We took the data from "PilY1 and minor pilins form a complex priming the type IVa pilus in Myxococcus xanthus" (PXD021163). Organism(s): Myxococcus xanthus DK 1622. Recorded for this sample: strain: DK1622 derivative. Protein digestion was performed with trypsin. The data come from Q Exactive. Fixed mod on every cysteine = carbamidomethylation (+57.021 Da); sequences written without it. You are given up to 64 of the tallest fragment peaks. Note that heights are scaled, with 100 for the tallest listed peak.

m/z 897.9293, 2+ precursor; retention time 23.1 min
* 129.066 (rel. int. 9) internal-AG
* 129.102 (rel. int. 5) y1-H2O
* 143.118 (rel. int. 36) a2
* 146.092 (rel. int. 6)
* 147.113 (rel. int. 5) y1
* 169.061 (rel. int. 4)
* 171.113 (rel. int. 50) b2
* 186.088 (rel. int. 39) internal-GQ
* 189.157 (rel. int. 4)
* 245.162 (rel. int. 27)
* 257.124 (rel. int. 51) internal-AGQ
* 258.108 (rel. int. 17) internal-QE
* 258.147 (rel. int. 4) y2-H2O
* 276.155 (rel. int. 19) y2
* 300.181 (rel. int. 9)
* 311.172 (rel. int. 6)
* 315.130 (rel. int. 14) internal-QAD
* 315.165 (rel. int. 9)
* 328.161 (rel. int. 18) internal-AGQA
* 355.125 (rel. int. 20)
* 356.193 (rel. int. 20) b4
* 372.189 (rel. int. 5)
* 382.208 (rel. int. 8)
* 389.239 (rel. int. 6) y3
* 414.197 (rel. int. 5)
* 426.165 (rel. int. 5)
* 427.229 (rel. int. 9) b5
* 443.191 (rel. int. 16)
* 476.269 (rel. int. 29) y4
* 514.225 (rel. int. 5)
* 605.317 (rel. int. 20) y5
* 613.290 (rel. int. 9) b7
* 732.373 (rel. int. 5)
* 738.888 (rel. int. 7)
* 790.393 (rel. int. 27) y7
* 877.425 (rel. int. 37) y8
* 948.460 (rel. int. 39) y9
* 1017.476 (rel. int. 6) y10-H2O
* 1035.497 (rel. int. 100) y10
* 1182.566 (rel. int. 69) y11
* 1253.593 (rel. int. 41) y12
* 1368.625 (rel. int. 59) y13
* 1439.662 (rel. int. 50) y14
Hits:
* VAGQADAFSASGQESIEK (confident)
Formula: C75H119N21O30
Monoisotopic mass: 1793.8432 Da
Precursor mass error: +0.5 ppm
Share of listed intensity explained: 85%
Source protein: Methyl-accepting chemotaxis protein (MXAN_0174, Q1DFW6)
Organism: Myxococcus xanthus
Precursor neutral mass: 1793.844 Da